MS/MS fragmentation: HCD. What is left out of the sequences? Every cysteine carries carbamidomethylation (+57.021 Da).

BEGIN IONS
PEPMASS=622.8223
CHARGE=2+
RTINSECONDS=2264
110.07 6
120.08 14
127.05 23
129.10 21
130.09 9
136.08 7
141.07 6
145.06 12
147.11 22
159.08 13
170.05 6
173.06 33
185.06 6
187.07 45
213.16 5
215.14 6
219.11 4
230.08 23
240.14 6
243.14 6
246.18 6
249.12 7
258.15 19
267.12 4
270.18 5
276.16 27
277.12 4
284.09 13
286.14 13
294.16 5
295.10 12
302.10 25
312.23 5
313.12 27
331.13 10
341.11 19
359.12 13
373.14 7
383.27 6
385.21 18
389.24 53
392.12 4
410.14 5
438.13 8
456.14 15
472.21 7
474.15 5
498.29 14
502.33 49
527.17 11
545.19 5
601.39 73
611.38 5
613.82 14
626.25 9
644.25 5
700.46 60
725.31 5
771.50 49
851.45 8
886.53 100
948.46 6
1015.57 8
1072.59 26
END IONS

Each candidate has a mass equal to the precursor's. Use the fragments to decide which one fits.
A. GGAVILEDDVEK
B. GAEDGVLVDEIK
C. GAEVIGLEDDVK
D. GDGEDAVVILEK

GDGEDAVVILEK, candidate D. Totals of matched b and y ions: 2 for A, 3 for B, 2 for C and 16 for D.

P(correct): 99%
What each peak is:
mz,ion
147.11,y(1)
276.16,y(2)
389.24,y(3)
502.33,y(4)
601.39,y(5)
700.46,y(6)
771.50,y(7)
886.53,y(8)
1015.57,y(9)
1072.59,y(10)
173.06,b(2)
230.08,b(3)
359.12,b(4)
474.15,b(5)
545.19,b(6)
644.25,b(7)
129.10,y(1)-H2O
130.09,y(1)-NH3
258.15,y(2)-H2O
341.11,b(4)-H2O
456.14,b(5)-H2O
527.17,b(6)-H2O
626.25,b(7)-H2O
725.31,b(8)-H2O
145.06,a(2)
331.13,a(4)
613.82,precursor-H2O^2
159.08,internal GE-CO
187.07,internal GE
213.16,internal VI
215.14,internal LE-CO
243.14,internal LE
270.18,internal AVV
284.09,internal DGE-H2O
286.14,internal DAV
302.10,internal DGE
312.23,internal VVI
373.14,internal GEDA
383.27,internal AVVI
385.21,internal DAVV